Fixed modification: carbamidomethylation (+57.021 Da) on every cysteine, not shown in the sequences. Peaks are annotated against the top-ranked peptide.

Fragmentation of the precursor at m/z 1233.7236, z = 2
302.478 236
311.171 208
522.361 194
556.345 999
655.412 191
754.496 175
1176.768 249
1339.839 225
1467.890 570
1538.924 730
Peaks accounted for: 556.345 is y5, 655.412 is y6 +V, 1176.768 is y11, 1339.839 is y12 +Y, 1467.890 is y14 +GA, 1538.924 is y15 +A, 311.171 is internal VPN, 522.361 is internal PLLVV
Peptide candidates: {"TAQSVLAASVAGAYPLLVVVPNVVK": "90%"}
Chemical formula: C114H192N28O32
Monoisotopic mass: 2465.4257 Da
Share of listed intensity explained: 89%
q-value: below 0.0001
Observed mass: 2465.433 Da
Order not shown by the fragments: T1-V10, G12-A13, P15-V19, P21-K25

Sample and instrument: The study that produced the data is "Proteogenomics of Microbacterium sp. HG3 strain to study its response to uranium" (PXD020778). The analysed material came from Microbacterium sp. Sample details: strain: HG3. Digested with trypsin. Data acquired on Q Exactive HF.